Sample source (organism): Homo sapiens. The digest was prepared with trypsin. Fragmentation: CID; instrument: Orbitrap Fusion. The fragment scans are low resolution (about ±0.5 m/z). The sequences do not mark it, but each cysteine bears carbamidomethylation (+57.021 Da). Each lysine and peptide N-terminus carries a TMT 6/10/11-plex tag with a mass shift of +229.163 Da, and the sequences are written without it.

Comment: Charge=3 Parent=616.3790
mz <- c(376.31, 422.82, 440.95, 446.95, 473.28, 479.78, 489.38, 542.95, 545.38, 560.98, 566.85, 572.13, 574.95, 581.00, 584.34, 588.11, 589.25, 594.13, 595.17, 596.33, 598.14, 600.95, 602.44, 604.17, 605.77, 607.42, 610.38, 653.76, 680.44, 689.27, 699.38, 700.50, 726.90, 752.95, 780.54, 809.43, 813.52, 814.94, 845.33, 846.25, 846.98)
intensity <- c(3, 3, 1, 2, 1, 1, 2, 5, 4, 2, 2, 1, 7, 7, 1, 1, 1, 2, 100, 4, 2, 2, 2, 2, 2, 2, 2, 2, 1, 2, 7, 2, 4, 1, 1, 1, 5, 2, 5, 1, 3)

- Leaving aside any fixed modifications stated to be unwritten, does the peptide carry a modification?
  Yes. To be listed: oxidation on M6.

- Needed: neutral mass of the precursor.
  From (m/z − 1.00728) × 3 we get 1846.115 Da.

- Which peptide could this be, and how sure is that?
  LIRPYM(+15.99)EPILK 0.95

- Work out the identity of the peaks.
  376.31 = y1, 574.95 = b7^2+, 699.38 = y4, 700.50 = y4 iso1